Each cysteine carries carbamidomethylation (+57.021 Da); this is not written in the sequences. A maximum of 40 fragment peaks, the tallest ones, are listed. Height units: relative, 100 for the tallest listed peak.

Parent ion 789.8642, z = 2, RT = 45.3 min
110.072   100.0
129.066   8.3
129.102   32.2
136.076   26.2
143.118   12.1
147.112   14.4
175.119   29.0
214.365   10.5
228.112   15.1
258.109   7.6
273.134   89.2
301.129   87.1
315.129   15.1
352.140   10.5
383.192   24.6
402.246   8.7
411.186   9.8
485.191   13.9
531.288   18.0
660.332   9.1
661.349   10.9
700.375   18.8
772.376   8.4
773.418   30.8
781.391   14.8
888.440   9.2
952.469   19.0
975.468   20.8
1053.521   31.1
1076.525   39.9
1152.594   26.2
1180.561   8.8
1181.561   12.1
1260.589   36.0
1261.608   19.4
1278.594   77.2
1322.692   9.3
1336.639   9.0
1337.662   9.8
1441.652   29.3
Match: HYW[Oxidation]TSDIEENIR (90%)
PTMs: oxidation on W3
Chemical formula: C69H99N19O24
Mass error: +1.8 ppm
Intensity explained: 64%
Protein: phosphoenolpyruvate carboxykinase (GTP) (DPMN_174514, A0A9D4E6I1)
Position in protein: 604-615
Species: Dreissena polymorpha
Peak labels:
110.072   100.0 (imm H)
129.066   8.3 (?)
129.102   32.2 (?)
136.076   26.2 (imm Y)
143.118   12.1 (?)
147.112   14.4 (?)
175.119   29.0 (y1)
214.365   10.5 (?)
228.112   15.1 (?)
258.109   7.6 (?)
273.134   89.2 (a2)
301.129   87.1 (b2)
315.129   15.1 (?)
352.140   10.5 (?)
383.192   24.6 (?)
402.246   8.7 (y3)
411.186   9.8 (?)
485.191   13.9 (b3-H2O)
531.288   18.0 (y4)
660.332   9.1 (y5)
661.349   10.9 (?)
700.375   18.8 (?)
772.376   8.4 (?)
773.418   30.8 (y6)
781.391   14.8 (?)
888.440   9.2 (y7)
952.469   19.0 (?)
975.468   20.8 (y8)
1053.521   31.1 (?)
1076.525   39.9 (y9)
1152.594   26.2 (?)
1180.561   8.8 (?)
1181.561   12.1 (?)
1260.589   36.0 (y10-H2O)
1261.608   19.4 (?)
1278.594   77.2 (y10)
1322.692   9.3 (?)
1336.639   9.0 (?)
1337.662   9.8 (?)
1441.652   29.3 (y11)

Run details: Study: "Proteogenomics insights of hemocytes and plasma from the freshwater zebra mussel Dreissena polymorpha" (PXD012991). Origin (species): Dreissena polymorpha. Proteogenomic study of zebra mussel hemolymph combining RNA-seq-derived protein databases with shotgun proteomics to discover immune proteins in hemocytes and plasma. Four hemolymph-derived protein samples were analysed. The protease here was trypsin. MS/MS acquired on Q Exactive.